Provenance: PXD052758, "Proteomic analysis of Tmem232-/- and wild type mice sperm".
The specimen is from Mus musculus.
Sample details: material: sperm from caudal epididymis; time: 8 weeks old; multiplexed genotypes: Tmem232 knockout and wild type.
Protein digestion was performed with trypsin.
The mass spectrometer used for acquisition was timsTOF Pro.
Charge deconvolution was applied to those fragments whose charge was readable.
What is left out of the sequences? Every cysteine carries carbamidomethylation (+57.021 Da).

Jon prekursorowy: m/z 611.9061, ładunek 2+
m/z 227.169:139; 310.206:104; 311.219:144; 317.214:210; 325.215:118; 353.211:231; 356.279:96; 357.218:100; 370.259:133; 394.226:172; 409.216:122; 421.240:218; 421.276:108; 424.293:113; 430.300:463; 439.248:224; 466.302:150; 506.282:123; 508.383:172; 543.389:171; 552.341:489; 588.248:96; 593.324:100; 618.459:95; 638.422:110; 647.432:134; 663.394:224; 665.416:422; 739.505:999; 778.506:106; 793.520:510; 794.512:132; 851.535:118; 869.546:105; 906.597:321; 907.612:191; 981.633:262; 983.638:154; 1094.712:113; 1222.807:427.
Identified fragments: 430.300 y4, 543.389 y5, 663.394 b6-NH3, 793.520 b7, 1094.712 y10, 1222.807 precursor
Candidate sequences:
- KQPLRGIGILK, highly likely, 85%
Mods: none
Matched intensity: 23%
Cleavages seen: 3 of 10
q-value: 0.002
Order taken from the database: Q2-G6, G8-K11